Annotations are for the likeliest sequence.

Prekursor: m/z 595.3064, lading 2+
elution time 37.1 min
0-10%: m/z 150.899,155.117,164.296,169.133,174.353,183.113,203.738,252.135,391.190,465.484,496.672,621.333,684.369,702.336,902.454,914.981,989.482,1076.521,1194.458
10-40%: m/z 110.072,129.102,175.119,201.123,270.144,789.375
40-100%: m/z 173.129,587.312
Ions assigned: 175.12: y1 +R; 391.19: y3 +SE; 587.31: y5 +PV; 702.34: y6 +D; 789.38: y7 +S; 902.45: y8 +L; 989.48: y9 +S; 1076.52: y10 +S; 201.12: b2 +LS; 183.11: b2-H2O; 270.14: b3-H2O; 173.13: a2
Top candidate: LSSLSDPVSER
Est. probability: 0.99
Elemental formula: C49H84N14O20 | Monoisotopic mass: 1188.5986 Da | Precursor mass error: -0.3 ppm | Explained intensity: 77% | Bonds covered: 8 of 10 | Species: Homo sapiens

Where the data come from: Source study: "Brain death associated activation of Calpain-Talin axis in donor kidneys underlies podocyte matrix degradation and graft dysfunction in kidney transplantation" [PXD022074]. Material from Homo sapiens was analysed. Conditions of this sample: run type: fraction series; material: kidney cortex biopsy, pooled; fraction: gel slice 07. Digestion: trypsin. Mass spectrometer: Q Exactive HF.